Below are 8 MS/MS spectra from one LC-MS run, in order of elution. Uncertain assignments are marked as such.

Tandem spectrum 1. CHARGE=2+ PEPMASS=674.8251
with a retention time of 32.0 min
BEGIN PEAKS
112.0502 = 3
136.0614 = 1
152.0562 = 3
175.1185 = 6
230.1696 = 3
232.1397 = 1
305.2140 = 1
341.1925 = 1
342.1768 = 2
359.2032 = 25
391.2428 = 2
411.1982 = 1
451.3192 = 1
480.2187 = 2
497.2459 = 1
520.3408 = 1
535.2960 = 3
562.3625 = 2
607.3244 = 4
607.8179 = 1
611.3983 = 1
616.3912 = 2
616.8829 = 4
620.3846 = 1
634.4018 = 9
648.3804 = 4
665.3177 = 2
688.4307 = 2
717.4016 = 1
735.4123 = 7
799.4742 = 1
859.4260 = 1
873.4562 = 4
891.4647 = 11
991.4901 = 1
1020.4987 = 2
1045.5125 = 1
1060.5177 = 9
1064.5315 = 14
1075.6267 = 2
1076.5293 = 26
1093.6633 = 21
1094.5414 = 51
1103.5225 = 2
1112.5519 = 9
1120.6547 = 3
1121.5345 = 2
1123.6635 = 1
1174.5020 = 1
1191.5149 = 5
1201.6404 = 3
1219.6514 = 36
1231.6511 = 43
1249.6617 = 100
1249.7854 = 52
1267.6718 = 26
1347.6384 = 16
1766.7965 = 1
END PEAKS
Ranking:
1. [TMTpro]-SGSISSS[Phospho]PSR - 0.40
2. [TMTpro]-SGSIS[Phospho]SSPSR - 0.20
3. [TMTpro]-S[Phospho]GSISSSPSR - 0.10
4. [TMTpro]-SGS[Phospho]ISSSPSR - 0.10
The peaks do not settle the modification site.
Observed mass: 1347.636 Da
Matched peaks (top candidate): 359.2032 y3+; 175.1185 y1+; 342.1768 y3-NH3+; 305.2140 whole tag; 341.1925 y3-H2O+; 859.4260 y9-H3PO4+

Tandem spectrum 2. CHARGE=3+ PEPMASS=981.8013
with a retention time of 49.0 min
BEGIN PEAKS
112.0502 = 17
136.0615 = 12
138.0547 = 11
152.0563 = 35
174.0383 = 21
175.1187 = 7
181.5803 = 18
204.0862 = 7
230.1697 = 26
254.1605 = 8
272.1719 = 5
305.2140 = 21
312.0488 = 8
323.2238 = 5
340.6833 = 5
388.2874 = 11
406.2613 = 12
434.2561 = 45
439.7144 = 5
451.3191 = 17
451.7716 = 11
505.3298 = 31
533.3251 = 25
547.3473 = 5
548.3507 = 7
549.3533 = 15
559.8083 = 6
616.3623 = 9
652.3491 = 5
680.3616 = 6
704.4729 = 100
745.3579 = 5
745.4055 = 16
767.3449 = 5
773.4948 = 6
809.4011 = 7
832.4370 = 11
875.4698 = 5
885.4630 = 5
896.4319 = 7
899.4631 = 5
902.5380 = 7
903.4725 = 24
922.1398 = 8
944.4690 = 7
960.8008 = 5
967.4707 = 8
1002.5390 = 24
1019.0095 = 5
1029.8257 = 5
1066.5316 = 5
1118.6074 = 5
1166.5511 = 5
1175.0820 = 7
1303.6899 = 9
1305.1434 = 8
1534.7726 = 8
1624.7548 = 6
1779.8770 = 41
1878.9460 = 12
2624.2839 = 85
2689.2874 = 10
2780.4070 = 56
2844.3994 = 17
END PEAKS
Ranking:
1. [TMTpro]-EVM[Oxidation]ESAVGTSSGSGQSEES[Phospho]PRK[TMTpro] - 0.99
Mass error: -0.2 ppm; Matched intensity: 51%; Source protein: F-box only protein 28 (Fbxo28, Q8BIG4); Observed mass: 2942.382 Da
Matched peaks: 704.4729 y3+; 434.2561 b1+; 1779.8770 y15-H3PO4+; 505.3298 a2+; 533.3251 b2+; 1002.5390 b7-CH4SO+; 903.4725 b6-CH4SO+; 305.2140 whole tag; 451.3191 y1+; 745.4055 b4-CH4SO+; 1878.9460 y16-H3PO4+; 406.2613 a1+; 832.4370 b5-CH4SO+; 451.7716 y5-H3PO4++; 616.3623 b3-CH4SO+; 1303.6899 y9-H3PO4+; 967.4707 b6+; 1534.7726 y12-H3PO4+; 809.4011 b4+; 896.4319 b5+; 902.5380 y5-H3PO4+; 559.8083 y7-H3PO4++; 773.4948 y4-H3PO4+; 680.3616 b3+; 1118.6074 y7-H3PO4+; 1019.0095 y18-H3PO4++; 1066.5316 b7+; 652.3491 y9-H3PO4++

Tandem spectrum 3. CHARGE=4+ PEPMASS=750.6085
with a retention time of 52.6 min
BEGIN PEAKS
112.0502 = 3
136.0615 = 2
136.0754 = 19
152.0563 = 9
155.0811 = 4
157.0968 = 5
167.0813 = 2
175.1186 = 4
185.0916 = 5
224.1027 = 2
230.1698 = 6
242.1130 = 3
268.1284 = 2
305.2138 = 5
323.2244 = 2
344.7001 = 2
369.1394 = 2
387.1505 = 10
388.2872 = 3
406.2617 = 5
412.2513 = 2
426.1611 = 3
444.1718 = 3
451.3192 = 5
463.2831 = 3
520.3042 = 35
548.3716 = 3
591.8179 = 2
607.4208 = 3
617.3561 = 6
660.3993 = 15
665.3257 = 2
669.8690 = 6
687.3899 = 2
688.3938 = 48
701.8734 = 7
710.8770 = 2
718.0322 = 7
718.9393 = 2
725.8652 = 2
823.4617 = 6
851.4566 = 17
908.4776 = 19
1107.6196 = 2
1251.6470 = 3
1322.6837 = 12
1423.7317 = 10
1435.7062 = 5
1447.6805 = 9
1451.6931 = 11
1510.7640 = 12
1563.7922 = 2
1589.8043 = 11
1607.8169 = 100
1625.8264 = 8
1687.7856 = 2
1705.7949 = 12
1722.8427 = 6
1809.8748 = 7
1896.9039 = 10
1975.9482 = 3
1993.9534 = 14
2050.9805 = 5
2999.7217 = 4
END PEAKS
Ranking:
1. [TMTpro]-TGGPAYGPSSDPSTAS[Phospho]ETESEK[TMTpro]R - 0.90
2. [TMTpro]-TGGPAYGPSSDPSTASET[Phospho]ESEK[TMTpro]R - 0.05
The peaks do not settle the modification site.
Mass error: -0.2 ppm; Matched intensity: 76%; Source protein: RNA-binding protein FXR2 (Fxr2, Q9WVR4); Observed mass: 2998.405 Da
Matched peaks (top candidate): 1607.8169 y12-H3PO4+; 688.3938 b5+; 520.3042 b3+; 908.4776 b7+; 136.0754 Y immonium; 851.4566 b6+; 660.3993 a5+; 1993.9534 y16-H3PO4+; 1322.6837 y9-H3PO4+; 1510.7640 y11-H3PO4+; 1705.7949 y12+; 1423.7317 y10-H3PO4+; 387.1505 int(PSSD); 1896.9039 y15-H3PO4+; 1809.8748 y14-H3PO4+; 1722.8427 y13-H3PO4+; 823.4617 a6+; 617.3561 b4+; 157.0968 int(PS-CO); 305.2138 whole tag; 185.0916 int(PS); 406.2617 b1+; 2050.9805 y17-H3PO4+; 175.1186 y1+; 155.0811 int(GP); 1251.6470 y8-H3PO4+; 463.2831 b2+; 607.4208 y2+; 242.1130 int(GPS); 167.0813 int(PS-H2O); 1687.7856 y12-H2O+; 224.1027 int(GPS-H2O); 412.2513 y4++; 591.8179 y7++

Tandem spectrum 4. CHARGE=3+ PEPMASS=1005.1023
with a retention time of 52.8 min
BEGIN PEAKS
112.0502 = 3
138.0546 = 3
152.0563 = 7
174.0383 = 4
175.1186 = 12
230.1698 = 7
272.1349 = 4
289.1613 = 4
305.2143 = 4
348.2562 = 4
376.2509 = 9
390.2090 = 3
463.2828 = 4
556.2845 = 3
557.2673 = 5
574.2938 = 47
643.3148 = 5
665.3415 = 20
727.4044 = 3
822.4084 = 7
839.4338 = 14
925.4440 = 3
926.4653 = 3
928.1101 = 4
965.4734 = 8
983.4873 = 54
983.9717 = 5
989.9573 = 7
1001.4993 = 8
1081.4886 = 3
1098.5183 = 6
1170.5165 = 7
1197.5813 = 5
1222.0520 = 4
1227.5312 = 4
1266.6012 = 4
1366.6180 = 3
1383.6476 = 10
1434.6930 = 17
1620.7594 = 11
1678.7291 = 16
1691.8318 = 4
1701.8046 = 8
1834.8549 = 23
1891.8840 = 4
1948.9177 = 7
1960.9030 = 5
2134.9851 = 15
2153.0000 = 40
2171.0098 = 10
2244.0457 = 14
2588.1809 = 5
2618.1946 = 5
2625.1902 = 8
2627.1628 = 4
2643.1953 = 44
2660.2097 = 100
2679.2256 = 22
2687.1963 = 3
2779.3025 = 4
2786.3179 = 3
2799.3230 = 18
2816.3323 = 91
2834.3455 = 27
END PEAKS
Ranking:
1. [TMTpro]-ASSDGEGTMSRPAS[Phospho]VDGSPVS[Phospho]PSTNR - 0.99
Mass error: -0.2 ppm; Matched intensity: 33%; Source protein: Insulin receptor substrate 1 (Irs1, P35569); Observed mass: 3012.285 Da
Matched peaks: 983.4873 y10-H3PO4+; 574.2938 y5+; 1834.8549 b16-H3PO4+; 665.3415 b4+; 839.4338 y8-H3PO4+; 175.1186 y1+; 1620.7594 b14-H3PO4+; 1383.6476 b11+; 376.2509 b1+; 989.9573 b18-H3PO4++; 1098.5183 y11-H3PO4+; 1197.5813 y12-H3PO4+; 557.2673 y5-NH3+; 643.3148 y6-H3PO4+; 348.2562 a1+; 272.1349 y2-NH3+; 2627.1628 b24-H3PO4+; 1891.8840 b17-H3PO4+; 463.2828 b2+; 289.1613 y2+; 305.2143 whole tag; 926.4653 y9-H3PO4+; 390.2090 y3+; 1366.6180 b11-NH3+; 556.2845 y5-H2O+

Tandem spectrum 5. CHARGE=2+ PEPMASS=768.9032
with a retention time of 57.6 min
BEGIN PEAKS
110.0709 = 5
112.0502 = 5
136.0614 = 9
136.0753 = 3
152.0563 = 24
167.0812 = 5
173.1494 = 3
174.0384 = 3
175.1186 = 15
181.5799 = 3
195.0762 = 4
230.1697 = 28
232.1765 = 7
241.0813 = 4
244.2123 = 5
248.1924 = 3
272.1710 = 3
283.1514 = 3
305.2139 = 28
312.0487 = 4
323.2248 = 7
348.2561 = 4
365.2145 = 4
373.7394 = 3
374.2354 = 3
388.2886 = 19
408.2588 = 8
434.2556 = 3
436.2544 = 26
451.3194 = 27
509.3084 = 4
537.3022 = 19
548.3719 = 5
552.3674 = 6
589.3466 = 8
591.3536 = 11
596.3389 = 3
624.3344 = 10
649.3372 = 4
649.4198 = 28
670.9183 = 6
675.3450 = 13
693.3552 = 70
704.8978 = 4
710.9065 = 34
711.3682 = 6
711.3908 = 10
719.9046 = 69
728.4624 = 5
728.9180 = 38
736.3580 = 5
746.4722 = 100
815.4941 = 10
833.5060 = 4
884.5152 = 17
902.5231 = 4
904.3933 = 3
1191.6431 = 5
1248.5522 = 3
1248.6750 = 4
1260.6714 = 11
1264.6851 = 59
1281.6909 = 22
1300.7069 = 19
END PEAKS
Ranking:
1. [TMTpro]-MTSS[Phospho]PPTK[TMTpro] - 0.95
Mass error: +0.2 ppm; Matched intensity: 40%; Source protein: G-rich sequence factor 1 (Grsf1, Q8C5Q4); Observed mass: 1535.792 Da
Matched peaks: 746.4722 y4+; 693.3552 b4-H3PO4+; 305.2139 whole tag; 649.4198 y3+; 451.3194 y1+; 436.2544 b1+; 537.3022 b2+; 624.3344 b3+; 815.4941 y5-H3PO4+; 408.2588 a1+; 552.3674 y2+; 728.4624 y4-H2O+; 509.3084 a2+; 902.5231 y6-H3PO4+; 596.3389 a3+; 373.7394 y4++

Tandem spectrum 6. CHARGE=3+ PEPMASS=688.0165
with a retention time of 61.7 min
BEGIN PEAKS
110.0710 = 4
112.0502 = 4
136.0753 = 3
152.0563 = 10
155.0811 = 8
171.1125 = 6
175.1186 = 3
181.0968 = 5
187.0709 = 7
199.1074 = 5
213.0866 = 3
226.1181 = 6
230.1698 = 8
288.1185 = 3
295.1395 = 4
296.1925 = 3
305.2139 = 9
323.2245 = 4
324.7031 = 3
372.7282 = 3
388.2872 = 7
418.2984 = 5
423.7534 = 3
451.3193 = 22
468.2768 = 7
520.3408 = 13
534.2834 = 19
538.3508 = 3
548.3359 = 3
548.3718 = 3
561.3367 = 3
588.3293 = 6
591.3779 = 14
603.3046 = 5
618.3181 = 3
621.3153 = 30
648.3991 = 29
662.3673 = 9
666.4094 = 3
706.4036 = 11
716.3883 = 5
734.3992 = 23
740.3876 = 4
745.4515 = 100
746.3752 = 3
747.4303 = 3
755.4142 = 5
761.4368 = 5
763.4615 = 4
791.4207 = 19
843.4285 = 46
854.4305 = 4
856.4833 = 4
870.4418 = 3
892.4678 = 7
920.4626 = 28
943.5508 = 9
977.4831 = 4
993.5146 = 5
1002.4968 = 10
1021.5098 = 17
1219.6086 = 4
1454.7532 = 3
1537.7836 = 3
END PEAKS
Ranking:
1. [TMTpro]-GGDSIGETPTPGAS[Phospho]K[TMTpro] - 0.99
Mass error: +0.0 ppm; Matched intensity: 76%; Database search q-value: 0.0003; Source protein: Splicing factor 3B subunit 1 (Sf3b1, Q99NB9); Observed mass: 2061.028 Da
Matched peaks: 745.4515 y5-H3PO4+; 843.4285 y5+; 621.3153 b4+; 648.3991 y4-H3PO4+; 920.4626 b7+; 734.3992 b5+; 451.3193 y1+; 534.2834 b3+; 791.4207 b6+; 1021.5098 b8+; 591.3779 y3-H3PO4+; 520.3408 y2-H3PO4+; 706.4036 a5+; 943.5508 y7-H3PO4+; 305.2139 whole tag; 155.0811 int(PG); 892.4678 a7+; 187.0709 int(GE); 226.1181 int(PGA); 171.1125 int(IG); 181.0968 int(TP-H2O); 603.3046 b4-H2O+; 199.1074 int(TP); 716.3883 b5-H2O+; 993.5146 a8+; 1219.6086 b10+; 296.1925 y3-H3PO4++; 423.7534 y6-H3PO4++; 324.7031 y4-H3PO4++; 746.3752 y4+; 288.1185 int(GET); 618.3181 y2+

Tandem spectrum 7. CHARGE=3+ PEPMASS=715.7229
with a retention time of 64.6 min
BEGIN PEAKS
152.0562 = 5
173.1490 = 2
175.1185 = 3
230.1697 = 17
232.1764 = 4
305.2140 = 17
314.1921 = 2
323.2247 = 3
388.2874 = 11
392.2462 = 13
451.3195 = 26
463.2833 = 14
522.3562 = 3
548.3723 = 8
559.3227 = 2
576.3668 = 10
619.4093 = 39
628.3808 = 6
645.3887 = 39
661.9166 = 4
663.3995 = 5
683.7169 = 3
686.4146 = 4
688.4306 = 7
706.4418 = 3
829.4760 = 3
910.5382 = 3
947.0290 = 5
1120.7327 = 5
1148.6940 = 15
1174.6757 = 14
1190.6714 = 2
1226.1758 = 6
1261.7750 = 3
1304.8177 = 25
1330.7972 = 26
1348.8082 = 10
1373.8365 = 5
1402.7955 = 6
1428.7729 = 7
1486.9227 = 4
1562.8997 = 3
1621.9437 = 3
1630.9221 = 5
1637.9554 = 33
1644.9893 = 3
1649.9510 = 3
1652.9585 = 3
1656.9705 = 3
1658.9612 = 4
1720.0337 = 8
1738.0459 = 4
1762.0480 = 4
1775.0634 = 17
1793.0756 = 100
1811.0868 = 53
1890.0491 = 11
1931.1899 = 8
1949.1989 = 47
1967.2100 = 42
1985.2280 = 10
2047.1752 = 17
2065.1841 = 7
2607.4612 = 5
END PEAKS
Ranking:
1. [TMTpro]-SALS[Phospho]PSK[TMTpro]S[Phospho]PAK[TMTpro] - 0.98
Mass error: +0.2 ppm; Matched intensity: 28%; Source protein: E3 SUMO-protein ligase RanBP2 (Ranbp2, Q9ERU9); Observed mass: 2144.147 Da
Matched peaks: 619.4093 y3+; 645.3887 b4-H3PO4+; 451.3195 y1+; 1304.8177 y7-H3PO4+; 305.2140 whole tag; 463.2833 b2+; 392.2462 b1+; 576.3668 b3+; 548.3723 a3+; 688.4306 y4-H3PO4+; 1428.7729 b8-H3PO4+; 1402.7955 y7+; 1120.7327 y5-H3PO4+; 1261.7750 b7-H3PO4+; 522.3562 y2+; 829.4760 b6-H3PO4+

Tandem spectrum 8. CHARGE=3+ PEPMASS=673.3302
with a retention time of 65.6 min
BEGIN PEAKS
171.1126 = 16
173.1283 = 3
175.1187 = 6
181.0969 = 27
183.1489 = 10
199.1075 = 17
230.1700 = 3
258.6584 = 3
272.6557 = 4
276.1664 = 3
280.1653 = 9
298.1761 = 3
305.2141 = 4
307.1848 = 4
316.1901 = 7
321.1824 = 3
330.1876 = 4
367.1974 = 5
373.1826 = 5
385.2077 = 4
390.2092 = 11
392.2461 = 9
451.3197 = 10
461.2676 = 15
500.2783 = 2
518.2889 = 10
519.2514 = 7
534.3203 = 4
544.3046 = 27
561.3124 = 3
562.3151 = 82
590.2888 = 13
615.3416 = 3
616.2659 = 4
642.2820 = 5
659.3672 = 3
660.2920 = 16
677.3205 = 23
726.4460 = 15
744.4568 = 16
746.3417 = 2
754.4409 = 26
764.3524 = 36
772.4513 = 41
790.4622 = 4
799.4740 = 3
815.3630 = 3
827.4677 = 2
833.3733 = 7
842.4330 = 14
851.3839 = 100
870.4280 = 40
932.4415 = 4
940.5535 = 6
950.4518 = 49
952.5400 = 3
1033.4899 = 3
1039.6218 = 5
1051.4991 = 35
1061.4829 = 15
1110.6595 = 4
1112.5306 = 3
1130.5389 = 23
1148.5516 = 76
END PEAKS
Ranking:
1. [TMTpro]-SS[Phospho]TPLPTVSSSAENTR - 0.75
2. [TMTpro]-SST[Phospho]PLPTVSSSAENTR - 0.20
The peaks do not settle the modification site.
Source protein: Lamina-associated polypeptide 2, isoforms alpha/zeta (Tmpo, Q61033); Observed mass: 2016.969 Da
Matched peaks (top candidate): 851.3839 y8+; 562.3151 b3-H3PO4+; 1148.5516 y11+; 950.4518 y9+; 772.4513 b5-H3PO4+; 870.4280 b5+; 764.3524 y7+; 1051.4991 y10+; 181.0969 int(TP-H2O); 1130.5389 y11-H2O+; 677.3205 y6+; 199.1075 int(TP); 660.2920 b3+; 171.1126 int(TP-CO); 461.2676 b2-H3PO4+; 842.4330 a5+; 590.2888 y5+; 390.2092 y3+; 280.1653 int(PTV-H2O); 392.2461 b1+; 519.2514 y4+; 833.3733 y8-H2O+; 175.1187 y1+; 642.2820 b3-H2O+; 373.1826 y3-NH3+; 932.4415 y9-H2O+; 305.2141 whole tag; 385.2077 int(PTVS); 659.3672 b4-H3PO4+; 298.1761 int(PTV); 1033.4899 y10-H2O+; 276.1664 y2+; 746.3417 y7-H2O+

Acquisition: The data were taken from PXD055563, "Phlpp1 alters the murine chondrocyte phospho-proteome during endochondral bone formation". Organism: Mus musculus. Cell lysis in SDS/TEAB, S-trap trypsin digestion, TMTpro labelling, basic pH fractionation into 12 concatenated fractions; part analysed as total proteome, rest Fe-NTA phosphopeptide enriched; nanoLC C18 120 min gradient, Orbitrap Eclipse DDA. Sample conditions: material: chondrocytes; extract: phosphopeptide enriched (Fe-NTA); fraction: 02. Proteins were subjected to digestion with trypsin.